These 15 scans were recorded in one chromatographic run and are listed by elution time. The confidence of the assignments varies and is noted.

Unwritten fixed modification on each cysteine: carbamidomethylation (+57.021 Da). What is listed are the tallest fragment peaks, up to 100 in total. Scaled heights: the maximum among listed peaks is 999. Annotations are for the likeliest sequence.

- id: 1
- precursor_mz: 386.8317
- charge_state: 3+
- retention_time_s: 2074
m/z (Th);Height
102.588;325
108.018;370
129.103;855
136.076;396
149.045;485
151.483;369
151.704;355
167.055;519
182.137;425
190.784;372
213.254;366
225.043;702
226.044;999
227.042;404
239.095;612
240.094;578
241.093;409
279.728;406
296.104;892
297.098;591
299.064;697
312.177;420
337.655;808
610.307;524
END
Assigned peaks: -
Assignment: no peptide assigned

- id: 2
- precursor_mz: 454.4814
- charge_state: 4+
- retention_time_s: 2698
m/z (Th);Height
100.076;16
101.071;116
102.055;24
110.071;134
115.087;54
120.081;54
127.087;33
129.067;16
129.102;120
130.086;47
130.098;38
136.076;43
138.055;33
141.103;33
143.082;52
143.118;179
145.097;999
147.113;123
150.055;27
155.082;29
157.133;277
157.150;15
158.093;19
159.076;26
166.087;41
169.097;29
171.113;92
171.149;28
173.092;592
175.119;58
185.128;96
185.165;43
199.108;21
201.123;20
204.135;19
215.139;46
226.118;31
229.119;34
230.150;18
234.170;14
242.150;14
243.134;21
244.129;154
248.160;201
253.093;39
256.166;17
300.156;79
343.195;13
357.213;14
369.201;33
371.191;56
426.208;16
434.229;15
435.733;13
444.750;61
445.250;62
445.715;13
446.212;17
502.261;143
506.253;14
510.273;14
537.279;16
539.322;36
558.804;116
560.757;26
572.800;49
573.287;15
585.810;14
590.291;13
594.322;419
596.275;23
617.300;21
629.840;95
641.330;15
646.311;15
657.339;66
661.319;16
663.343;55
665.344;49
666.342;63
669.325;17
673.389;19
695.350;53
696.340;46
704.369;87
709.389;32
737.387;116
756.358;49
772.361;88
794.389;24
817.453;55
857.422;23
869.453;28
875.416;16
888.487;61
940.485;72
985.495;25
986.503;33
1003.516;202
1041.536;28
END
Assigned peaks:
  110.07 Imm-H
  101.07 Imm-Q
  175.12 y1
  115.09 a2
  143.08 b2
  696.34 y12++
  136.08 Imm-Y
  369.20 y3
  560.76 y9++
  102.06 Imm-E
  596.28 y10++
  158.09 y1-NH3
  669.33 y5
  256.17 b3
Assignment: AALPASLAGQEHYHGHR
ID confidence: high, 90%
Another precursor seems to contribute: TAAIDAINRGETK/3 at m/z 453.91, with y1 147.11, b2 173.09, b3 244.13, y2 248.16, b4 357.21, y4 434.23, y6 704.37, y7 817.45, y8 888.49, y9 1003.52

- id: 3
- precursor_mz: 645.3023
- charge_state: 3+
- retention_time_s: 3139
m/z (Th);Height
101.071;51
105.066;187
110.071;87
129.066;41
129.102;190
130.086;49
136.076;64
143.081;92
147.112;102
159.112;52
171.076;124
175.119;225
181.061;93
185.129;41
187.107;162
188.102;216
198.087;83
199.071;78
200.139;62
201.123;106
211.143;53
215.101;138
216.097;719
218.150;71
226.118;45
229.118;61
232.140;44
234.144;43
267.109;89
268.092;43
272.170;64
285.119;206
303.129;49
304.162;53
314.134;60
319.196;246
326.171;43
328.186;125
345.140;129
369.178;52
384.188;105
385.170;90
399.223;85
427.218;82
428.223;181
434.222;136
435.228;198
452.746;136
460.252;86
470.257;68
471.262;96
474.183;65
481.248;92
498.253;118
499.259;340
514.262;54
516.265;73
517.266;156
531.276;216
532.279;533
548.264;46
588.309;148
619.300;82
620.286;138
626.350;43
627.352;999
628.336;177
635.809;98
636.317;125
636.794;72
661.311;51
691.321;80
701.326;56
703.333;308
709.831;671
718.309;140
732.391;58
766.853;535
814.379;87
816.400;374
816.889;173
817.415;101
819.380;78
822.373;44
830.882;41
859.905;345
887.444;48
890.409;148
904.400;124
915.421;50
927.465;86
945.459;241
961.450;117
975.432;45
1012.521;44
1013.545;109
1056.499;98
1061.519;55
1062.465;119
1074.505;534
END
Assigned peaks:
  216.10 b2
  709.83 y13++
  766.85 y14++
  816.40 y15++
  859.91 y16++
  175.12 y1
  188.10 a2
  285.12 b3-H2O
  452.75 y8++
  384.19 b4-H2O
  385.17 b4-NH3
  198.09 b2-H2O
  199.07 b2-NH3
  701.33 y13-NH3++
  661.31 y12++
  303.13 b3
  887.44 y8-NH3
Assignment: NTSVNPACADGFRPSNAR
ID confidence: high, 90%
Another precursor seems to contribute: SQEELDQGLDR/2 at m/z 645.30, with b3 345.14, y4 460.25, b4 474.18, y5 588.31, y6 703.33, y8 945.46, y9 1074.51

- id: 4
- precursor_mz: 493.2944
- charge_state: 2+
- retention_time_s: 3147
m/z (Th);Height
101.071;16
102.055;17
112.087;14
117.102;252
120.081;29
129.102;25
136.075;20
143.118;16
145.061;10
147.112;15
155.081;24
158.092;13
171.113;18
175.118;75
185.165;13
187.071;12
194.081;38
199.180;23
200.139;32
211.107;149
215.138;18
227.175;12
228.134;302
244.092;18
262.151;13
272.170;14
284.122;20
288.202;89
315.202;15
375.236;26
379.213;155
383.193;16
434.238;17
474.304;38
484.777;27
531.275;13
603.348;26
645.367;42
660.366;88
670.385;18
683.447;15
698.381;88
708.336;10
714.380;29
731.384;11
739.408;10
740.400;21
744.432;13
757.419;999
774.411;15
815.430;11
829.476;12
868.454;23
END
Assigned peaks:
  288.20 y2
  698.38 b6
  175.12 y1
  484.78 precursor-NH3++
  670.39 a6
  102.06 Imm-E
  112.09 Imm-R-NH3
  158.09 y1-NH3
  829.48 y7
Assignment: RGELIEIR
ID confidence: low, 55%
Another precursor seems to contribute: VQPGEVLSR/2 at m/z 492.78, with b2 228.13, y2 262.15, y3 375.24, y4 474.30, y5 603.35, y6 660.37, y7 757.42

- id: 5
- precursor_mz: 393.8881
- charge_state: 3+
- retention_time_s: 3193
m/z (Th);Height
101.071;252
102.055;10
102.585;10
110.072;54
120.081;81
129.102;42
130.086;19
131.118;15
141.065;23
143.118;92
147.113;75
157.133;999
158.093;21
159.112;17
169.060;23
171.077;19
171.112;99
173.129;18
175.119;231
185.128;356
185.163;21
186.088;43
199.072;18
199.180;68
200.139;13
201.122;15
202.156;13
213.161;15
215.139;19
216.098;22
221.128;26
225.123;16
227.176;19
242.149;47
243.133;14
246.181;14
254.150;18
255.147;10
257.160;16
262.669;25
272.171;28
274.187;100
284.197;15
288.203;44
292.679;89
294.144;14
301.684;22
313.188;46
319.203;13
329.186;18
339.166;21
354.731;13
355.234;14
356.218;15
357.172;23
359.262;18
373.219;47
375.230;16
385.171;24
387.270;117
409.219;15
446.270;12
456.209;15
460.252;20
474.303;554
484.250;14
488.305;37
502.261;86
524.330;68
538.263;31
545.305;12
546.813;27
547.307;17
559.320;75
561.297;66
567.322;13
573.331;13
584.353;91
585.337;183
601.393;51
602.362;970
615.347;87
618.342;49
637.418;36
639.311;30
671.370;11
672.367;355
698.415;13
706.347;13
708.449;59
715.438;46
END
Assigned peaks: -
Assignment: no confident match
Seems to contain ions of: IGLETPR/2 at m/z 393.23, with b2 171.11, y1 175.12, y2 272.17, b3 284.20, y3 373.22, y4 502.26, y5 615.35, y6 672.37

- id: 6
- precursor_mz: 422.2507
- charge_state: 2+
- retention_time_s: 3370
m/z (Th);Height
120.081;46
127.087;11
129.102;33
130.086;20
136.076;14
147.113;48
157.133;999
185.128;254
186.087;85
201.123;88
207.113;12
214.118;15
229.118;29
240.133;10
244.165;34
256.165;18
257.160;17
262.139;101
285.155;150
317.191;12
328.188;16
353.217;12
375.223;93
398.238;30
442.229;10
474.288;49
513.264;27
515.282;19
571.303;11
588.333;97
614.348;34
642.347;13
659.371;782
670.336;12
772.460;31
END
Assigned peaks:
  157.13 a2
  659.37 y6
  185.13 b2
  285.16 internal ANV
  262.14 y2
  588.33 y5
  375.22 y3
  201.12 internal LD-CO
  186.09 internal AN
  474.29 y4
  147.11 y1
  129.10 y1-H2O
  772.46 y7
  398.24 internal IANV
  229.12 internal LD
  130.09 y1-NH3
  256.17 b3
  328.19 internal VLD
  214.12 internal NV
  642.35 y6-NH3
  571.30 y5-NH3
  442.23 internal NVLD
Assignment: AIANVLDK
ID confidence: very high, 99%

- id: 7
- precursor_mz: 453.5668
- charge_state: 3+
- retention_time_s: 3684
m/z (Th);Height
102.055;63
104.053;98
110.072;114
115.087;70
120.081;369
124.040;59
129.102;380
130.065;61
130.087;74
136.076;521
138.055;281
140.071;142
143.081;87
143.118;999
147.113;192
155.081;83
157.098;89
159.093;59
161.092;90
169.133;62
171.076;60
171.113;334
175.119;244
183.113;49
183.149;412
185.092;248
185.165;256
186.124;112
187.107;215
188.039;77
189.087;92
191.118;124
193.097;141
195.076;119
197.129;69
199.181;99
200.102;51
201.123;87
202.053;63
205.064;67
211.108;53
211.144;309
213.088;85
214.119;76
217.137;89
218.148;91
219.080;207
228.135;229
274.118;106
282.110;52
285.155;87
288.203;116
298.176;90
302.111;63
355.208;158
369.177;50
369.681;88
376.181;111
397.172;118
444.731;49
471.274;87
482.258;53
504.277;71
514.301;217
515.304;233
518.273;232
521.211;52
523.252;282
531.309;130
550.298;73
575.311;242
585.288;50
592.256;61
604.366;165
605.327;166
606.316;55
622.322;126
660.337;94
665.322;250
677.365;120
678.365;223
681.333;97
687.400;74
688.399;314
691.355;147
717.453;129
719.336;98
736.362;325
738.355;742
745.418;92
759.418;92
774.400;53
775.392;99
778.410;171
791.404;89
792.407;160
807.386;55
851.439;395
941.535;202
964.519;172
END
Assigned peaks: -
Assignment: unknown

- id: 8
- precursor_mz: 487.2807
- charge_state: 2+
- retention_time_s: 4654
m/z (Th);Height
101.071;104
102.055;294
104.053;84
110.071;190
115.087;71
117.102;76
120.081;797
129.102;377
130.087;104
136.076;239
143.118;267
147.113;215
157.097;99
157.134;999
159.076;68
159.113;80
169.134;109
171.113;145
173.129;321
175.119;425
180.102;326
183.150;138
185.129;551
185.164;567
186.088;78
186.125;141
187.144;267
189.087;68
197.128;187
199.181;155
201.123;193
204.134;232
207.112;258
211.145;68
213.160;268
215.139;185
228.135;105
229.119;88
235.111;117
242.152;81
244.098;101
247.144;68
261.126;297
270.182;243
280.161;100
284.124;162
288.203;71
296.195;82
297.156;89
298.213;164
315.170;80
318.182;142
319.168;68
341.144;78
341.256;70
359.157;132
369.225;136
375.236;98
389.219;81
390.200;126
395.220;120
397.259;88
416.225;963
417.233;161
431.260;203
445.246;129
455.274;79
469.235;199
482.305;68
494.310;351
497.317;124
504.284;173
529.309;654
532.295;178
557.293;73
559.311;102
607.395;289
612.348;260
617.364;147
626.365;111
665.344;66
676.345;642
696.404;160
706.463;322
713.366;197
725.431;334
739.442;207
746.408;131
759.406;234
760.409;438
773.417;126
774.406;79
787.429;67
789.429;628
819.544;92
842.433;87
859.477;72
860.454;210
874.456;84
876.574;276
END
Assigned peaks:
  157.13 a2
  416.23 y4
  529.31 y5
  676.35 y6
  789.43 y7
  185.13 b2
  175.12 y1
  725.43 y7-CH4SO
  612.35 y6-CH4SO
  298.21 b3
  445.25 b4
  395.22 y7++
  104.05 Imm-M
  319.17 y3
Assignment: AILM(ox)LPGSR
ID confidence: moderate, 75%
Another precursor seems to contribute: RVAGLESELESLR/3 at m/z 486.94, with y2 288.20, y3 375.24, b5 497.32, y5 617.36, b6 626.37, y6 746.41, b8 842.43

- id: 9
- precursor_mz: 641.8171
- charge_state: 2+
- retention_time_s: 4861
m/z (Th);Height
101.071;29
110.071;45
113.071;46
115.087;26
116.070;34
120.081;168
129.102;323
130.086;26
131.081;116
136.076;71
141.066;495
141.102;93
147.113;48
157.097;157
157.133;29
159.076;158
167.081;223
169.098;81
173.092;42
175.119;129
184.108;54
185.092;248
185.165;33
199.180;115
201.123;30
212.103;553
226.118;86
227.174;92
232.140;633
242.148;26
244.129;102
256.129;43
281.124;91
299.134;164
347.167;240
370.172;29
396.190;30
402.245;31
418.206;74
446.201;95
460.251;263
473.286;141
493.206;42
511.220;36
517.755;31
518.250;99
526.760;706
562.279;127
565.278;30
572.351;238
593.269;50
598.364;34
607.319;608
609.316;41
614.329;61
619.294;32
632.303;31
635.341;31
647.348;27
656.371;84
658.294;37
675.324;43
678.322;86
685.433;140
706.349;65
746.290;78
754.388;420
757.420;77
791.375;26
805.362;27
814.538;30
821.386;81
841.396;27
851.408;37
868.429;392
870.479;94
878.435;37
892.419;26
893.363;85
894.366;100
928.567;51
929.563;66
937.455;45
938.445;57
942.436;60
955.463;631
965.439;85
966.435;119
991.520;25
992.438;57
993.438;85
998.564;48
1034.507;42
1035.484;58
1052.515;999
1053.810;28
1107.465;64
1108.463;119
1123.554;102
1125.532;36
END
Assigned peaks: -
Assignment: not identified
Seems to contain ions of: EERDSEFVDKLVAINR/3 at m/z 640.66, with y1 175.12, y3 402.25, y4 473.29, y5 572.35, y6 685.43, b6 746.29, b7 893.36, b8 992.44, b9 1107.47

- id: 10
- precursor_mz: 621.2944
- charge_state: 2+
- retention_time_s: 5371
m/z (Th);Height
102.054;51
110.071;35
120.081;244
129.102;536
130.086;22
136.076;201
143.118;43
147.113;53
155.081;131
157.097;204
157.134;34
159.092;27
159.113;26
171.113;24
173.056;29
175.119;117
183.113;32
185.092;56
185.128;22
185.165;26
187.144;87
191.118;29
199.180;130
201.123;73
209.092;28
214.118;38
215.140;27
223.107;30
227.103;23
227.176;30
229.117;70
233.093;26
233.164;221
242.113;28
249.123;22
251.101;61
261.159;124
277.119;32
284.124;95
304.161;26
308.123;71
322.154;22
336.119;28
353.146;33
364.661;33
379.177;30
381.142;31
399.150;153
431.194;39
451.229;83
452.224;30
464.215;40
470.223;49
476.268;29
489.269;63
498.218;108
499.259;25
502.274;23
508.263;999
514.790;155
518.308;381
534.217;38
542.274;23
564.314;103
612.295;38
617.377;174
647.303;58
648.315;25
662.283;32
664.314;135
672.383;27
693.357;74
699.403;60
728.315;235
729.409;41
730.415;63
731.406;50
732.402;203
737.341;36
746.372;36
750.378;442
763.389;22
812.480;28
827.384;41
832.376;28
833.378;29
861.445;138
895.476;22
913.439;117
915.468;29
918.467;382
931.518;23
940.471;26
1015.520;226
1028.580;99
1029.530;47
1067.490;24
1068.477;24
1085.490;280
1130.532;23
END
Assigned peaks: -
Assignment: no peptide assigned

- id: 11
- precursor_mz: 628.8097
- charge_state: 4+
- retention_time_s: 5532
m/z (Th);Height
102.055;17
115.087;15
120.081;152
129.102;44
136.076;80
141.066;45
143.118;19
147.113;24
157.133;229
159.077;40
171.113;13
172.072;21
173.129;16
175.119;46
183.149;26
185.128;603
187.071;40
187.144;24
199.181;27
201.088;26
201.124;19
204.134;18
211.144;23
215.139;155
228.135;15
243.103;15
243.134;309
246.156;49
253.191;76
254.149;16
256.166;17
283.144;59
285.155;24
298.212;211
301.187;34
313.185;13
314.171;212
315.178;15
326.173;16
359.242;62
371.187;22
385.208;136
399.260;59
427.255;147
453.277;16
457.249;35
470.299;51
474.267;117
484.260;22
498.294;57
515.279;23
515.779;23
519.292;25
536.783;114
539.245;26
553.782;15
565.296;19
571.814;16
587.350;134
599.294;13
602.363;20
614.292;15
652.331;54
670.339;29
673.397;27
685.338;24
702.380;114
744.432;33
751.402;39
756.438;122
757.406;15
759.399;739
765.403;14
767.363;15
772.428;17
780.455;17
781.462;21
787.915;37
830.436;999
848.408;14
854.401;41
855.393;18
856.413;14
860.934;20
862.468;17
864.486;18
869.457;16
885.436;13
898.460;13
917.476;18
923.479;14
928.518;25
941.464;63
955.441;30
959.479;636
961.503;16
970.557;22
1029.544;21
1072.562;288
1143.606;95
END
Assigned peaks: -
Assignment: unassigned
Seems to contain ions of: LALEAGDIDIAR/2 at m/z 628.84, with y1 175.12, b2 185.13, y2 246.16, b3 298.21, y3 359.24, b4 427.26, y4 474.27, b5 498.29, y5 587.35, b7 670.34, y6 702.38, y7 759.40, y8 830.44, y9 959.48, y10 1072.56, y11 1143.61

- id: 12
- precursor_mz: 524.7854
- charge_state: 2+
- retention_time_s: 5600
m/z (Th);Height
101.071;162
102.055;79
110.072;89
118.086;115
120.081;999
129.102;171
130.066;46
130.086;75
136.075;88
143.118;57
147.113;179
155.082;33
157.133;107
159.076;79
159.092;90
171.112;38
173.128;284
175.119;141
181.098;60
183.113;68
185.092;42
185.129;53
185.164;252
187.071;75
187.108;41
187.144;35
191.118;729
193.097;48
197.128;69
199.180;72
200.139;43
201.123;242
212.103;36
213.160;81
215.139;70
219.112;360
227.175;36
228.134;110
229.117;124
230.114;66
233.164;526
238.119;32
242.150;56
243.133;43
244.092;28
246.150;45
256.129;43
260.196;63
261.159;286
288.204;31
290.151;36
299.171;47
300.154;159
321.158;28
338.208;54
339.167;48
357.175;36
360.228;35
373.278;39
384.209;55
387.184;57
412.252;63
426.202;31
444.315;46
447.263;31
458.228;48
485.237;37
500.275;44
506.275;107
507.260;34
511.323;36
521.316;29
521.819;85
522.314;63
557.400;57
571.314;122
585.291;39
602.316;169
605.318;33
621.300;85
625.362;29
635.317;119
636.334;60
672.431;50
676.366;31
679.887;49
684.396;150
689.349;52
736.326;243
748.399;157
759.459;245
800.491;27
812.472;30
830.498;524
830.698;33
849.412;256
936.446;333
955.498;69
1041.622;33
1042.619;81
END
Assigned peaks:
  120.08 Imm-F
  147.11 y1
  129.10 y1-H2O
  102.06 Imm-E
  130.09 y1-NH3
  215.14 b2
  197.13 b2-H2O
  636.33 y5
  689.35 b6
  360.23 y3
  187.14 a2
Assignment: TITPEFVNK
ID confidence: low, 55%
Another precursor seems to contribute: AFASDIALLK/2 at m/z 524.81, with b2 219.11, y2 260.20, b3 290.15, y3 373.28, y4 444.32, y5 557.40, y6 672.43, y7 759.46, y8 830.50

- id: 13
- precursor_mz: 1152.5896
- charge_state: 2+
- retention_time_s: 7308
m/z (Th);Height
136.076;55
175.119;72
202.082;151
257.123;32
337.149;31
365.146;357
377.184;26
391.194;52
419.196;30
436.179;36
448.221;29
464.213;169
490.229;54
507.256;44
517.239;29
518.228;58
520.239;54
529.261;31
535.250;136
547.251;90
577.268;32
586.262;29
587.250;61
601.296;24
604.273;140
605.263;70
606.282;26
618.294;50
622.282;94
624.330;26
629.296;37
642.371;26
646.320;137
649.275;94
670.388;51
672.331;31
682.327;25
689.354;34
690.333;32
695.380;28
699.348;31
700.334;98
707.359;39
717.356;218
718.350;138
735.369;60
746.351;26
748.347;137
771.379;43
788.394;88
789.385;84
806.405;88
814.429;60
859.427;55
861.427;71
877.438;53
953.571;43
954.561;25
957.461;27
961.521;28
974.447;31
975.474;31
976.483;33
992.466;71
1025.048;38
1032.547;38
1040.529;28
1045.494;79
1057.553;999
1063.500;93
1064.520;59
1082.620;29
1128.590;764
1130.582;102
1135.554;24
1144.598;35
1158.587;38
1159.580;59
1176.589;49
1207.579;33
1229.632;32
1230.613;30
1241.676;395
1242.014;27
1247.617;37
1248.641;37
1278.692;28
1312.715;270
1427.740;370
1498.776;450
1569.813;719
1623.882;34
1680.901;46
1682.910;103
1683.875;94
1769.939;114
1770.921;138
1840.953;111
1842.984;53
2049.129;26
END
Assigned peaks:
  1057.55 y9
  1128.59 y10
  1569.81 y15
  1498.78 y14
  1241.68 y11
  1427.74 y13
  365.15 b3
  1312.72 y12
  717.36 b7-H2O
  464.21 b4
  202.08 b2
  604.27 b6-H2O
  718.35 b7-NH3
  748.35 y6
  535.25 b5
  1769.94 y17
  1840.95 y18
  1682.91 y16
  649.28 y5
  622.28 b6
  1063.50 b11
  788.39 b8-H2O
  806.41 b8
  789.39 b8-NH3
  1045.49 b11-H2O
  175.12 y1
  992.47 b10
  861.43 y7
  605.26 b6-NH3
  735.37 b7
  518.23 b5-NH3
  136.08 Imm-Y
  859.43 b9-H2O
  520.24 y4
  877.44 b9
  391.19 y3
  1176.59 b12
  507.26 a5
  1158.59 b12-H2O
  1247.62 b13
  1229.63 b13-H2O
  337.15 a3
  974.45 b10-H2O
  1230.61 b13-NH3
  517.24 b5-H2O
  448.22 internal NYVA
  1040.53 y9-NH3
  961.52 y19-H2O++
  377.18 internal NYV
Assignment: SNYVASIAADALAPVIVEESER
ID confidence: high, 95%

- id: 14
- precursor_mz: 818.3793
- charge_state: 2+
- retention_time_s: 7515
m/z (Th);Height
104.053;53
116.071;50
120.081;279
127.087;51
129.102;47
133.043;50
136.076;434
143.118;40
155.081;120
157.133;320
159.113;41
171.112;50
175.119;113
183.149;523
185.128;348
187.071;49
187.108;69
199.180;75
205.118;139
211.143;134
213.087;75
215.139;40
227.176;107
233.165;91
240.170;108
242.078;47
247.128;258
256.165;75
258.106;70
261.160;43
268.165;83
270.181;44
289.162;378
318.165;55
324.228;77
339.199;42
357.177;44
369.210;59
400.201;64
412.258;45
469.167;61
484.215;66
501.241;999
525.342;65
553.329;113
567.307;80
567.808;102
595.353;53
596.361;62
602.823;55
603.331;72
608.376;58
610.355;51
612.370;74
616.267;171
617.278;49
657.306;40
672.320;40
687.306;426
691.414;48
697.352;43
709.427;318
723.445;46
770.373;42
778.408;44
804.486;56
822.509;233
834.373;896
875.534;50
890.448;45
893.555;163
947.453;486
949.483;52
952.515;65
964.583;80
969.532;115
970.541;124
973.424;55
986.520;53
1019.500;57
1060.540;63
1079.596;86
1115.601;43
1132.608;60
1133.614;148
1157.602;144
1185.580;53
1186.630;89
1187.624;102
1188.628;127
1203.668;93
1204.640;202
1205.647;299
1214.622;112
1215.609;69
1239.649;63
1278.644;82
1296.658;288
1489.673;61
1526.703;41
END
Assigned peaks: -
Assignment: unidentified
Seems to contain ions of: TPGIALGVLAADCGPILFADPDNR/3 at m/z 818.42, with y1 175.12, y2 289.16, b4 369.21, y4 501.24, b7 610.36, y5 616.27, y6 687.31, b8 709.43, b9 822.51, y7 834.37, y8 947.45, b11 964.58, y9 1060.54, y10 1157.60, y11 1214.62, b14 1296.66, y13 1489.67

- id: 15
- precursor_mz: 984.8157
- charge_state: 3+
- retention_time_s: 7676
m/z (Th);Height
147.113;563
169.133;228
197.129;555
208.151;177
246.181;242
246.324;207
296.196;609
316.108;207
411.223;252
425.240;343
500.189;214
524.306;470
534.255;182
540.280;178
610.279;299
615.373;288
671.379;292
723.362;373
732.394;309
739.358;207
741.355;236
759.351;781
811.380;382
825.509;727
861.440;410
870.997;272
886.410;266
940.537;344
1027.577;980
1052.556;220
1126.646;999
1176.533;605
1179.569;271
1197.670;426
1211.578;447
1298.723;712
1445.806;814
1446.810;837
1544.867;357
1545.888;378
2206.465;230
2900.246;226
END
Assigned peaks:
  1176.53 y11
  147.11 y1
  197.13 a2
  861.44 y8
  723.36 b6
  732.39 y7
  610.28 b5
  1179.57 b10
  246.18 y2
Assignment: (pyro)-QLEQQLNDNIELIELGEEEGDQSVVK
ID confidence: high, 90%
Another precursor seems to contribute: DIPVVFTAVSDPLGAQLVK/2 at m/z 985.05, with b4 425.24, b5 524.31, b6 671.38, y10 1027.58, y11 1126.65, y13 1298.72, y14 1445.81, y15 1544.87

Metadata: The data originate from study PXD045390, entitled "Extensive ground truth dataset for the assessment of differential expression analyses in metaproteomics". The digestion used trypsin. Recorded with HCD fragmentation (instrument: Orbitrap Exploris 480).